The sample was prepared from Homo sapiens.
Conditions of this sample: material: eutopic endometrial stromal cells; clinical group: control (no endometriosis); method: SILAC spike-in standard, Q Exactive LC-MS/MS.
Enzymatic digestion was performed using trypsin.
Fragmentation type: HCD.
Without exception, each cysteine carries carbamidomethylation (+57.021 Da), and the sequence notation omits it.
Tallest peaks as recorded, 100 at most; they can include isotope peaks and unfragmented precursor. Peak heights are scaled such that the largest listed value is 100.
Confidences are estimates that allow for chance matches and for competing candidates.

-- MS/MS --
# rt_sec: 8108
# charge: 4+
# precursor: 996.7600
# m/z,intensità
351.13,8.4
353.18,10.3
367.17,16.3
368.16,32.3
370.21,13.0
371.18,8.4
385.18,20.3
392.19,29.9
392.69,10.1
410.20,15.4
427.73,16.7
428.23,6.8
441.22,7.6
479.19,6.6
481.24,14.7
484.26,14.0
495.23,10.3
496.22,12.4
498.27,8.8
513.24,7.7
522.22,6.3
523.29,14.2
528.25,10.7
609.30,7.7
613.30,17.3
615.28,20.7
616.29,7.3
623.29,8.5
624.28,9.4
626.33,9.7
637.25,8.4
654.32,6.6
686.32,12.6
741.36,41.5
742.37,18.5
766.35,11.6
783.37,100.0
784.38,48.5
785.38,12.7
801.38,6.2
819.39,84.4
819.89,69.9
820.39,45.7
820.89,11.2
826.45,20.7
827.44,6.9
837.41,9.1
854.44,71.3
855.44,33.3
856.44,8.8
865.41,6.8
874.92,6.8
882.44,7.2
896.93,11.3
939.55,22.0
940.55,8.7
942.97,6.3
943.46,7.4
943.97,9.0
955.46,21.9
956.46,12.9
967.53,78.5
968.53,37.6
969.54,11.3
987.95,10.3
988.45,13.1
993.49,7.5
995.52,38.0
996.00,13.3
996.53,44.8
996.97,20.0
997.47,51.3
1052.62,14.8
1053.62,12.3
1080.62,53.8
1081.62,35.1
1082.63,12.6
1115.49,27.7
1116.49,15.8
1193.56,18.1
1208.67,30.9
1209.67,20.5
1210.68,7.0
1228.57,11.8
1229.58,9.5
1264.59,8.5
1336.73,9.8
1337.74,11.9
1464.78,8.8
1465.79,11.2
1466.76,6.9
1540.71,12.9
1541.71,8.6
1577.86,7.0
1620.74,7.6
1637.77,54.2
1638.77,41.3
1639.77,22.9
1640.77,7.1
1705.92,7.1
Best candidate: RAQQEQLLLQKQLQQQQQQPPSQLCTAPASSHER selected as M+1
Estimated confidence: 0.35
Other contenders: RAQQEQLLLQKQ(+0.98)LQQQQQQPPSQLCTAPASSHER (0.15); RAQQEQLLLQKQLQ(+0.98)QQQQQPPSQLCTAPASSHER (0.10); RAQQEQLLLQKQLQQ(+0.98)QQQQPPSQLCTAPASSHER (0.05); other (0.35)
Identified fragments under the best match: 783.37 is y7, 819.39 is y15^2+, 967.53 is b8, 854.44 is b7, 819.89 is y15^2+ iso1, 1637.77 is y15, 1080.62 is b9, 784.38 is y7 iso1, 820.39 is y15^2+ iso2, 741.36 is b6, 1638.77 is y15 iso1, 968.53 is b8 iso1, 1081.62 is b9 iso1, 855.44 is b7 iso1, 1208.67 is b10, 392.19 is y7^2+, 1115.49 is y10, 1639.77 is y15 iso2, 955.46 is y9, 615.28 is y5, 826.45 is a7, 1209.67 is b10 iso1, 385.18 is QQQ internal, 742.37 is b6 iso1, 613.30 is b5, 427.73 is b7^2+, 1116.49 is y10 iso1, 410.20 is QPPS internal, 1052.62 is a9, 523.29 is PPSQL internal, 484.26 is b4, 370.21 is QLQ internal, 1540.71 is y14, 956.46 is y9 iso1, 785.38 is y7 iso2, 686.32 is y6, 1082.63 is b9 iso2, 1053.62 is a9 iso1, 1228.57 is y11, 766.35 is y7-17, 969.54 is b8 iso2, 820.89 is y15^2+ iso3, 528.25 is y4, 392.69 is y7^2+ iso1, 1229.58 is y11 iso1, 498.27 is QLQQ internal, 1541.71 is y14 iso1, 371.18 is b6^2+, 513.24 is QQQQ internal, 441.22 is y3, 1620.74 is y15-17, 616.29 is y5 iso1, 1640.77 is y15 iso3, 1210.68 is b10 iso2, 827.44 is a7 iso1, 874.92 is y16-17^2+, 428.23 is b7^2+ iso1